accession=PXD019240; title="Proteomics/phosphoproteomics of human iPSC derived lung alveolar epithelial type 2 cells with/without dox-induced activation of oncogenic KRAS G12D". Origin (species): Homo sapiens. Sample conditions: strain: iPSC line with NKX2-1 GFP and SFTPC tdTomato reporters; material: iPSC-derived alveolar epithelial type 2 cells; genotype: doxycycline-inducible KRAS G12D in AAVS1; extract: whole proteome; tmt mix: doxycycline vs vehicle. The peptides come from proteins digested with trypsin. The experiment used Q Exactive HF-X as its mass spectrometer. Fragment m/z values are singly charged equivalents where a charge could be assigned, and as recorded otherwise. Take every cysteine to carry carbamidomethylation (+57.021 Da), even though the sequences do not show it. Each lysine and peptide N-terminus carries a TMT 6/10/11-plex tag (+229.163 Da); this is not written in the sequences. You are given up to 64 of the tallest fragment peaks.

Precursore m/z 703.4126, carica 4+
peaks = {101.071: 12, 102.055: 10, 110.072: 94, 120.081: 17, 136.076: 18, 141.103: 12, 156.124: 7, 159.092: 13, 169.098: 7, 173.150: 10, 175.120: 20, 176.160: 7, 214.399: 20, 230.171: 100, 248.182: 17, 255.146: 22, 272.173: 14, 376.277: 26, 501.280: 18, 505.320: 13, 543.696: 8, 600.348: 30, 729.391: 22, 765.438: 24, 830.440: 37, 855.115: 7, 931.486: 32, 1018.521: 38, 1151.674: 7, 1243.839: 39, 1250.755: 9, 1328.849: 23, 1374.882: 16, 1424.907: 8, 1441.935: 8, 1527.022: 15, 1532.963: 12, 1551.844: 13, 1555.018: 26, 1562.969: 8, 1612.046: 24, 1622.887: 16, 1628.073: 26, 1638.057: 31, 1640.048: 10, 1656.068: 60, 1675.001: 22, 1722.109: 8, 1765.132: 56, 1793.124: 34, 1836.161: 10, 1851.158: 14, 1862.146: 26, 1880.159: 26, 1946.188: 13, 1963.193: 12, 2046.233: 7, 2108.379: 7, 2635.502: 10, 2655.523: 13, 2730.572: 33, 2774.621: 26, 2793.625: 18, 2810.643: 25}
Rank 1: FVIKRPELLTHSTTEVTQPR [0.99]
Mods: only the fixed ones
Calculated monoisotopic mass: 2809.6220 Da
Mass error: -0.2 ppm
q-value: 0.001
Protein: General transcription factor II-I (GTF2I, P78347)
Position in protein: 536-555
Order not fixed by the main ion series: F1-E7, T17-Q18
Fragment matches:
175.120,y1
272.173,y2
501.280,y4
600.348,y5
729.391,y6
830.440,y7
931.486,y8
1018.521,y9
1328.849,b7
1441.935,b8
1555.018,b9
1656.068,b10
1793.124,b11
1880.159,b12
255.146,y2-NH3
1424.907,b8-NH3
1638.057,b10-H2O
1862.146,b12-H2O
1963.193,b13-H2O
1527.022,a9
1628.073,a10
1765.132,a11
2810.643,parent
101.071,immonium Q
102.055,immonium E
110.072,immonium H
120.081,immonium F
230.171,tag ion